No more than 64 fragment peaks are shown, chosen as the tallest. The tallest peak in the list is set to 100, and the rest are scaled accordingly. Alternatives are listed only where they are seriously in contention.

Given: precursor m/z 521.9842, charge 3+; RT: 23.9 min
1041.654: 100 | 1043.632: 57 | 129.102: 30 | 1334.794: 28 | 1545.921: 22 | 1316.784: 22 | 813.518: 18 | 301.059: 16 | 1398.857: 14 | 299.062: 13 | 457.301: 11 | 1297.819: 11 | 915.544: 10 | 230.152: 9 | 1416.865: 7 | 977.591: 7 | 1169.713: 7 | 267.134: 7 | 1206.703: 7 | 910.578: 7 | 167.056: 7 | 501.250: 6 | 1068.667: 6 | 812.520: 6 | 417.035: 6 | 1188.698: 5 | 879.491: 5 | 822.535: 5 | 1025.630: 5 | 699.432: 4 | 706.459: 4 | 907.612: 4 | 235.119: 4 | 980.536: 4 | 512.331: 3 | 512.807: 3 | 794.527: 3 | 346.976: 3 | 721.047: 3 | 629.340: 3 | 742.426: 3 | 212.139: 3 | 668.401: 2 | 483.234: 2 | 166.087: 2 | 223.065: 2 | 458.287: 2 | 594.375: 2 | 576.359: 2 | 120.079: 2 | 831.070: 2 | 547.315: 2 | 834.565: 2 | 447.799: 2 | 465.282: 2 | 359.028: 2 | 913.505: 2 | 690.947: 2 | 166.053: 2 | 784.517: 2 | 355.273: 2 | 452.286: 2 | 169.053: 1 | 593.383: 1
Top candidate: TKKLITHLKPHTF
Estimated probability: 0.99
Modifications: none; Molecular formula: C74H122N20O17; Calculated mass: 1562.9297 Da; Bond coverage: 10 of 12; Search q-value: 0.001; Source protein: Receptor-type tyrosine-protein phosphatase S (PTPRS, Q13332); Residues: 1082-1094; Precursor neutral mass: 1562.931 Da; Order not shown by the fragments: T1-K2, P10-H11
Peak identities:
1041.654: 100 ? | 1043.632: 57 ? | 129.102: 30 ? | 1334.794: 28 y11 | 1545.921: 22 ? | 1316.784: 22 y11-H2O | 813.518: 18 ? | 301.059: 16 ? | 1398.857: 14 b12 | 299.062: 13 ? | 457.301: 11 ? | 1297.819: 11 b11 | 915.544: 10 ? | 230.152: 9 b2 | 1416.865: 7 ? | 977.591: 7 ? | 1169.713: 7 ? | 267.134: 7 y2 | 1206.703: 7 y10 | 910.578: 7 ? | 167.056: 7 ? | 501.250: 6 y4 | 1068.667: 6 ? | 812.520: 6 ? | 417.035: 6 ? | 1188.698: 5 y10-H2O | 879.491: 5 y7 | 822.535: 5 b7 | 1025.630: 5 ? | 699.432: 4 ? | 706.459: 4 ? | 907.612: 4 ? | 235.119: 4 ? | 980.536: 4 y8 | 512.331: 3 ? | 512.807: 3 ? | 794.527: 3 a7 | 346.976: 3 ? | 721.047: 3 ? | 629.340: 3 y5 | 742.426: 3 y6 | 212.139: 3 b2-H2O | 668.401: 2 ? | 483.234: 2 y4-H2O | 166.087: 2 y1 | 223.065: 2 ? | 458.287: 2 ? | 594.375: 2 ? | 576.359: 2 ? | 120.079: 2 imm F | 831.070: 2 ? | 547.315: 2 y9++ | 834.565: 2 ? | 447.799: 2 ? | 465.282: 2 internal-LITH | 359.028: 2 ? | 913.505: 2 ? | 690.947: 2 ? | 166.053: 2 ? | 784.517: 2 ? | 355.273: 2 internal-KLI | 452.286: 2 ? | 169.053: 1 ? | 593.383: 1 ?

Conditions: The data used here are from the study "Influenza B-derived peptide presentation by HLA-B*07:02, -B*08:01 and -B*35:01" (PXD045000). organism=Homo sapiens. Conditions of this sample: strain: C1R.B*07:02; material: B-lymphoblastoid cells; genotype: transfected with HLA-B*07:02; treatment: uninfected; extract: HLA class I peptides immunopurified with W6/32 antibody; fraction: pool 5. Protease: none. Instrument used: Q Exactive.